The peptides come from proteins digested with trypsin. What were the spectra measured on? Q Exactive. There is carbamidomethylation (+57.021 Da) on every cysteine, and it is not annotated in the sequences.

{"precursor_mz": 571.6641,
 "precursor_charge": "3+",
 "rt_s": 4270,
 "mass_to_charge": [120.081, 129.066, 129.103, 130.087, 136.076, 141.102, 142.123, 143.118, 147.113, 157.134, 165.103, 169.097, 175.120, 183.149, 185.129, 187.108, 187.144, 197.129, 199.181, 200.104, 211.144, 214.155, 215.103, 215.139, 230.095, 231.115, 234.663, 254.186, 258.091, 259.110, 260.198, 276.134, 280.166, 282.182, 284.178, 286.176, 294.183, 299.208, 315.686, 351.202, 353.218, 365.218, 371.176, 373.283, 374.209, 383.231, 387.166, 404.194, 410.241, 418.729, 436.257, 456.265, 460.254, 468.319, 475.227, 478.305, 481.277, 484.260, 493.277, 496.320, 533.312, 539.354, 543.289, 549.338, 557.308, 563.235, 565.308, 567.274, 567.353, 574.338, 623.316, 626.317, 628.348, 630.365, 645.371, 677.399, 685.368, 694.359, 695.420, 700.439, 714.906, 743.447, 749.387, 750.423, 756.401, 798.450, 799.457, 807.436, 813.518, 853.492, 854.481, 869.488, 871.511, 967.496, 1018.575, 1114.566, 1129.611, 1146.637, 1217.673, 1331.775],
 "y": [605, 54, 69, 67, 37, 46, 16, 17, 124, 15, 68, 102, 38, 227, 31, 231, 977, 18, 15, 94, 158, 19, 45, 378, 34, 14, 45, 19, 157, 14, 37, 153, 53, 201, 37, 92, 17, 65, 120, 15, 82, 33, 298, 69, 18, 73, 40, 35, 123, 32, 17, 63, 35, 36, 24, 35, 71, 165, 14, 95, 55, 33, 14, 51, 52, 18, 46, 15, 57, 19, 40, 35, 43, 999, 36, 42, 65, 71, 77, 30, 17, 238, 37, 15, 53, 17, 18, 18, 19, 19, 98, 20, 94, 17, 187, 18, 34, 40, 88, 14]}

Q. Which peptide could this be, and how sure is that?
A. {"TIAPIAQFQIPCLIK": 0.99}

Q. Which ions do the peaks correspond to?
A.
- 120.081: F immonium
- 129.103: y1-H2O
- 130.087: y1-NH3
- 141.102: AP-CO internal
- 147.113: y1
- 157.134: IA-CO internal
- 169.097: AP internal
- 183.149: PI-CO internal
- 185.129: IA internal
- 187.144: y3^2
- 197.129: b2-H2O
- 200.104: AQ internal
- 211.144: PI internal
- 215.139: b2
- 230.095: PC-CO internal
- 258.091: PC internal
- 260.198: y2
- 276.134: QF internal
- 282.182: IAP internal
- 286.176: b3
- 315.686: y5^2
- 353.218: APIA internal
- 365.218: b4-H2O
- 371.176: IPC internal
- 373.283: y3
- 383.231: b4
- 404.194: QFQ internal
- 410.241: PIAQ internal
- 436.257: y7^2
- 460.254: IAQF internal
- 475.227: AQFQ internal
- 478.305: b5-H2O
- 484.260: IPCL internal
- 533.312: y4
- 539.354: a6
- 549.338: b6-H2O
- 557.308: PIAQF internal
- 565.308: y9-NH3^2
- 567.353: b6
- 630.365: y5
- 677.399: b7-H2O
- 685.368: PIAQFQ internal
- 743.447: y6
- 854.481: y7-NH3
- 871.511: y7
- 1018.575: y8
- 1129.611: y9-NH3
- 1146.637: y9
- 1217.673: y10